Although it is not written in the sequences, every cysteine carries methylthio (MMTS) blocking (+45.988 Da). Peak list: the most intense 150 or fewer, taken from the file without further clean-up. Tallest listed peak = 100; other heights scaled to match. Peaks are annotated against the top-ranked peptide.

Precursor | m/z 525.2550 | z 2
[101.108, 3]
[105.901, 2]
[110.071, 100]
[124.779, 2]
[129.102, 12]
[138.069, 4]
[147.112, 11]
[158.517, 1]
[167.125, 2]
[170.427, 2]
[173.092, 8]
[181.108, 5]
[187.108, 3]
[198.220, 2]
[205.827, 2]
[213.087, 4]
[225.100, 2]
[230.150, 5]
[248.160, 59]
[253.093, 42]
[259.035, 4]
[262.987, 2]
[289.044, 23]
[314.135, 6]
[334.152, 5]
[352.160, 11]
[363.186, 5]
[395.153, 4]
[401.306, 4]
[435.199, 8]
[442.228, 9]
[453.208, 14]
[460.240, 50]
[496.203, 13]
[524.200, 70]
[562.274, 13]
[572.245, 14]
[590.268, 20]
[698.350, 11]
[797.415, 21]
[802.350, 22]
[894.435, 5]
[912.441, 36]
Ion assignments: 147.112 = y1, 248.160 = y2, 363.186 = y3, 460.240 = y4, 698.350 = y6, 797.415 = y7, 912.441 = y8, 253.093 = b2, 352.160 = b3, 453.208 = b4, 590.268 = b5, 802.350 = b7, 129.102 = y1-H2O, 230.150 = y2-H2O, 442.228 = y4-H2O, 894.435 = y8-H2O, 334.152 = b3-H2O, 435.199 = b4-H2O, 225.100 = a2, 562.274 = a5, 213.087 = PD internal, 314.135 = PDT internal, 101.108 = K immonium, 110.071 = H immonium
Likeliest peptide: HDVTHPDTK
Confidence: very strong
Monoisotopic mass: 1048.4938 Da
Cleavages seen: 8 of 8
Precursor neutral mass: 1048.495 Da

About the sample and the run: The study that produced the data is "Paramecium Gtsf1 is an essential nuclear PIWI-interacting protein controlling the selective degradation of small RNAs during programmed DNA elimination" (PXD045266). Sample source (organism): Paramecium triaurelia. Conditions of this sample: strain: 51; material: whole cells; time: about 1.5 h before onset of autogamy; extract: anti-FLAG immunoprecipitation. The proteins underwent trypsin digestion. Instrument: LTQ Orbitrap Elite.